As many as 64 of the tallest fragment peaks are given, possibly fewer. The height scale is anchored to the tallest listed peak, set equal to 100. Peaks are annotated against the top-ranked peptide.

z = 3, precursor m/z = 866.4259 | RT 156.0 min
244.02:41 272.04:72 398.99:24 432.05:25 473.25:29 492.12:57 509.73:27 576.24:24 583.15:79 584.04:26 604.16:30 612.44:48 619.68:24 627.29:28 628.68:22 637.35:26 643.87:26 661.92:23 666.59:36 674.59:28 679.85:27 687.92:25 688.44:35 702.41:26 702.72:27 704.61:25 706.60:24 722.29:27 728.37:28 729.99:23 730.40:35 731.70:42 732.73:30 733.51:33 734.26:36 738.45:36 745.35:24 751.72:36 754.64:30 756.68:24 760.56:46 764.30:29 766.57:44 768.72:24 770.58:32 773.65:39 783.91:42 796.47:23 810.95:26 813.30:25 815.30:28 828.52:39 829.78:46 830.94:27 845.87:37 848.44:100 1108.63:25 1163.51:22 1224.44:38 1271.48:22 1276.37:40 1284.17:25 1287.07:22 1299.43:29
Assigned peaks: 272.04 [y2 +PR], 583.15 [y5 +PVD], 730.40 [y6 +F], 829.78 [y14++], 432.05 [b4], 1224.44 [b13], 1163.51 [b22++], 584.04 [y5 iso1]
Sequence: STDQLPGGAILNGNWDEVFPVDPR
Confidence in the match: 90%
Chemical formula: C115H173N31O38; Cleavages seen: 6 of 23; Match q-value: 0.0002; Source protein: Uptake hydrogenase large subunit (hoxG, P31891); Protein positions: 317-340; Measured neutral mass: 2596.256 Da

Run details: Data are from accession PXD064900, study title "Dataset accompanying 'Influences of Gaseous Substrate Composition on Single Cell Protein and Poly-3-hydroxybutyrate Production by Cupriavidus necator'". Sample from Cupriavidus necator H16. Recorded for this sample: strain: H16 (ATCC 17699); material: cell pellet; medium: defined minimal medium DSM 55 modified. Cleavage enzyme: trypsin. Instrument used: Orbitrap Fusion Lumos. The fragment scans are low resolution (about ±0.5 m/z).